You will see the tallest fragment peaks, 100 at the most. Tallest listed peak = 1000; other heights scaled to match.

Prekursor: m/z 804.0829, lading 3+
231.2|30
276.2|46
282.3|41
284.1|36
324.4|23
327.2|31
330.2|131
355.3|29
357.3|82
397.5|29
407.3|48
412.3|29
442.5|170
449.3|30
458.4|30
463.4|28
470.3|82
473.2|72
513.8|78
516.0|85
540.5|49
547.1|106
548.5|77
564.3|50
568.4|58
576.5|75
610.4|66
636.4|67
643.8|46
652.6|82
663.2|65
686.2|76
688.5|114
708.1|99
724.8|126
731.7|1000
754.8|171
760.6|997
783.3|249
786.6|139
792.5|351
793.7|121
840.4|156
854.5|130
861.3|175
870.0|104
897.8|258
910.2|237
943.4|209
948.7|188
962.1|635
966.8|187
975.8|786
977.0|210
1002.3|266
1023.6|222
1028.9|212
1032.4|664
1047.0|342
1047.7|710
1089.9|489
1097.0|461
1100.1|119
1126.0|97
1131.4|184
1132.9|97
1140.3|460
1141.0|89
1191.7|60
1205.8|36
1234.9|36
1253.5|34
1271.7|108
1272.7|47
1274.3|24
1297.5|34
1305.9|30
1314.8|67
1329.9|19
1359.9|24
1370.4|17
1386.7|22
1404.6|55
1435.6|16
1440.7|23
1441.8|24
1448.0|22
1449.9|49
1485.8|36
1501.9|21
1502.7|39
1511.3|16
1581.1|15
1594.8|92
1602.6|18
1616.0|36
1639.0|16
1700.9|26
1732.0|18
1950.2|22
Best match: unknown
Observed mass: 2409.227 Da

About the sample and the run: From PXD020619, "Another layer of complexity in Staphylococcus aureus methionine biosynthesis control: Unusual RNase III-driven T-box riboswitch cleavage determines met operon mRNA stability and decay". Origin (species): Staphylococcus aureus subsp. aureus str. Newman. Sample conditions: strain: Newman; material: cells; medium: chemically defined medium without methionine; treatment: methionine addition after methionine deprivation; dose: 10 mM methionine. The digest was prepared with trypsin. Expect fragment mass errors of up to 0.5 m/z.